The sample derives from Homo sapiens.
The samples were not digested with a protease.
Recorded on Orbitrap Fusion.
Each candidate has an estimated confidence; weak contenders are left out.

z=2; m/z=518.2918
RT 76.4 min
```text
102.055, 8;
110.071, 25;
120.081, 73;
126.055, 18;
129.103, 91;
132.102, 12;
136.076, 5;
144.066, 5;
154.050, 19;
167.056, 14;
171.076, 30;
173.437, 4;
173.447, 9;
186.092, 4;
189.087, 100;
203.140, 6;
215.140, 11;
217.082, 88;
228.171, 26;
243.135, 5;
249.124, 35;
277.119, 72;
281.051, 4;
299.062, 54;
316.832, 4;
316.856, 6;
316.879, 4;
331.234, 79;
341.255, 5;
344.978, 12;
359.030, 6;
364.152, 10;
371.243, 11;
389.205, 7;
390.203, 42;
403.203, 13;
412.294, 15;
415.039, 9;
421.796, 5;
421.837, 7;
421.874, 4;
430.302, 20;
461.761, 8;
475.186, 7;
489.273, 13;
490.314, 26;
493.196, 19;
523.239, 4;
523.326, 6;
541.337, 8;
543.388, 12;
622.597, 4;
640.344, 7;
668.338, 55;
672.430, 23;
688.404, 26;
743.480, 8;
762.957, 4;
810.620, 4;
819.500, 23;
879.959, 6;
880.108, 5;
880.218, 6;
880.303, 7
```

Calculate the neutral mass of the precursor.
M = (m/z − 1.00728) × 2 = 1034.569 Da.

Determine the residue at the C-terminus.
L/I, that is, leucine or isoleucine.

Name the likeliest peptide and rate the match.
SEFEIVKAI
Conf.: 99%

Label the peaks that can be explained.
132.102 = y1, 203.140 = y2, 331.234 = y3, 430.302 = y4, 543.388 = y5, 672.430 = y6, 819.500 = y7, 217.082 = b2, 364.152 = b3, 493.196 = b4, 412.294 = y4-H2O, 475.186 = b4-H2O, 189.087 = a2, 341.255 = int. IVK, 390.203 = int. FEI, 489.273 = int. FEIV, 102.055 = imm(E), 120.081 = imm(F)

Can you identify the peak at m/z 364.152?
At m/z 364.152: b3, corresponding to the first 3 residues (SEF), charge 1+.

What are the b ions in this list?
b2, b3 and b4.